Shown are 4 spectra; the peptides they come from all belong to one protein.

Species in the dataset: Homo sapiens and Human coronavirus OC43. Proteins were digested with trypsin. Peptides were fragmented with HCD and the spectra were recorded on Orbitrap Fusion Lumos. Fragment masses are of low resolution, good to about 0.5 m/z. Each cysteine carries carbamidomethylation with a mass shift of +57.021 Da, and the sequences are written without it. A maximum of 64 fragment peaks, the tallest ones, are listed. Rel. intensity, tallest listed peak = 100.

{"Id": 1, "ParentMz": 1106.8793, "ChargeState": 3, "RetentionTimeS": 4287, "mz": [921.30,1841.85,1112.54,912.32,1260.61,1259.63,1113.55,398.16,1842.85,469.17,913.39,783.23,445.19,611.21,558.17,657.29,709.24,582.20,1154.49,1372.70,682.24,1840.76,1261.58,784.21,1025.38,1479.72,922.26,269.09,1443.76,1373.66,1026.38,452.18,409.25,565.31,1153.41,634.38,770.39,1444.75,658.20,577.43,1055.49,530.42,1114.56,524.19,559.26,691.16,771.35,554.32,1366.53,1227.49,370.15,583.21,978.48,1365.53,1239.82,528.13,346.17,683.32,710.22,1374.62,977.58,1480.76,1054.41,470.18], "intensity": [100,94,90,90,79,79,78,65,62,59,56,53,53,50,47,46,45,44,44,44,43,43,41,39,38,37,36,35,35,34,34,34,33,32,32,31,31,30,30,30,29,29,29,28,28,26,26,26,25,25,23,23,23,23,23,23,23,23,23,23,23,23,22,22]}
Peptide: FSGSSGWPTM[Oxidation]VLVLPGNEALFSLETASDYVK 99%
Fragment assignments: 409.25 y3, 524.19 y4, 611.21 y5, 682.24 y6, 783.23 y7, 912.32 y8, 1025.38 y9, 1112.54 y10, 1372.70 y12, 1443.76 y13, 1840.76 y17, 921.30 y17 2+, 977.58 y18 2+, 709.24 b7, 1054.41 b10, 1153.41 b11, 577.43 b11 2+, 1365.53 b13, 691.16 b7-H2O, 1259.63 y11 or b24-H2O 2+, 683.32 y6 isotope, 710.22 b7 isotope, 913.39 y8 isotope, 1113.55 y10 isotope, 1373.66 y12 isotope, 1444.75 y13 isotope

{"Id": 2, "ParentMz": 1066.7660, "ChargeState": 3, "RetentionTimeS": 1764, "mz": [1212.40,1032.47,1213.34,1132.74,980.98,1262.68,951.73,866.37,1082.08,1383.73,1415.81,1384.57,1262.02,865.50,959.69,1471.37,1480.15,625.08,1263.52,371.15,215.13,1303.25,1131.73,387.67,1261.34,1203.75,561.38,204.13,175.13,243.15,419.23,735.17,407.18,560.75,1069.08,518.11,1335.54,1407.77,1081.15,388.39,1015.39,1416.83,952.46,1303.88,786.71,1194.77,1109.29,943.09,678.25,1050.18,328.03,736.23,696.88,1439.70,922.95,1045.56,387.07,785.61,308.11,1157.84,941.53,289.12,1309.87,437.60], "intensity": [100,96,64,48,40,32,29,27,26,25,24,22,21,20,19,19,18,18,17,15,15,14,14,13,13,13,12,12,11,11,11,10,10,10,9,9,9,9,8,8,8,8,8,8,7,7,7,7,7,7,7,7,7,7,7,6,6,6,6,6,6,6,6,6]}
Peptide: LEQCM[Oxidation]VCTVCGDCTGYGASCVSSGRPDR 99%
Fragment assignments: 175.13 y1, 387.07 y3, 387.67 y7 2+, 560.75 y10 2+, 625.08 y12 2+, 735.17 y14 2+, 785.61 y15 2+, 865.50 y16 2+, 922.95 y17 2+, 951.73 y18 2+, 1081.15 y20 2+, 1131.73 y21 2+, 1261.34 y23 2+, 243.15 b2, 371.15 b3, 678.25 b5, 1015.39 y9-H2O, 215.13 a2

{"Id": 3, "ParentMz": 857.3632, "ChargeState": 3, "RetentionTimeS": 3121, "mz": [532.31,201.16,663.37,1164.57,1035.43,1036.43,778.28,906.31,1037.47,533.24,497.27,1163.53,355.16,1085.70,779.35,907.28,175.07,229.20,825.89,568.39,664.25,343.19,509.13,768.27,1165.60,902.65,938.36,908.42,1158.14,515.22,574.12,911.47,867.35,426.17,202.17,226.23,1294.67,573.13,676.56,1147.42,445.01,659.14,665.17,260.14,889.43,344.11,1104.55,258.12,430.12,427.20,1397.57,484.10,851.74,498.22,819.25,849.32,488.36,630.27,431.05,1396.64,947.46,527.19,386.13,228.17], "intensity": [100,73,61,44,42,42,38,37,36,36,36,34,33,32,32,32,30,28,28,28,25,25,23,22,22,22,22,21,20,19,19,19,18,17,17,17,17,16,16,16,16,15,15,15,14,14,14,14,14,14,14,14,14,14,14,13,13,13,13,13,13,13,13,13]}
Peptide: DINSCCPQEATMQEQDMPFLR 99%
Fragment assignments: 175.07 y1, 532.31 y4, 663.37 y5, 778.28 y6, 906.31 y7, 1035.43 y8, 1163.53 y9, 1294.67 y10, 229.20 b2, 343.19 b3, 430.12 b4, 488.36 b8 2+, 768.27 b13 2+, 889.43 y7-NH3, 573.13 b5-NH3, 201.16 a2, 819.25 a7, 851.74 precursor-H2O 3+, 533.24 y4 isotope, 664.25 y5 isotope

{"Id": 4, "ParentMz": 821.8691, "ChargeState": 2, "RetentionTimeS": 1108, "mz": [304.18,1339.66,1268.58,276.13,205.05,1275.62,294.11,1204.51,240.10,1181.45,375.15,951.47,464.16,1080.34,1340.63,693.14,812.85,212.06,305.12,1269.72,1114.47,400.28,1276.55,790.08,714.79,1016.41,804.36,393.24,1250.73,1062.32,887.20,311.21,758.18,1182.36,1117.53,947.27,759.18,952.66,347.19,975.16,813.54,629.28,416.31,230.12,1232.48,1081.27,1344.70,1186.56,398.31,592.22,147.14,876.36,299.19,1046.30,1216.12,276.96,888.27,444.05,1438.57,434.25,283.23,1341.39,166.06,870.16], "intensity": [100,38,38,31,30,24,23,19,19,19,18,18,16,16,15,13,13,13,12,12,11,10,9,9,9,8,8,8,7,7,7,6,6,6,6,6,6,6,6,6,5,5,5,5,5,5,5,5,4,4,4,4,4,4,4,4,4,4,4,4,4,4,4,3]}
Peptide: M[Oxidation]GVASTEEETQAVM[Oxidation]K 99%
Fragment assignments: 147.14 y1, 294.11 y2, 393.24 y3, 464.16 y4, 592.22 y5, 693.14 y6, 951.47 y8, 1080.34 y9, 1181.45 y10, 1268.58 y11, 1339.66 y12, 1438.57 y13, 205.05 b2, 304.18 b3, 375.15 b4, 804.36 y7-H2O, 1062.32 y9-H2O, 444.05 b5-H2O, 1232.48 b12-H2O, 276.13 a3, 347.19 a4, 434.25 a5, 812.85 precursor-H2O 2+, 952.66 y8 isotope, 1081.27 y9 isotope, 1182.36 y10 isotope, 1269.72 y11 isotope, 1340.63 y12 isotope

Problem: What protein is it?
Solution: E3 ubiquitin-protein ligase MYCBP2 (MYCBP2, O75592, Homo sapiens).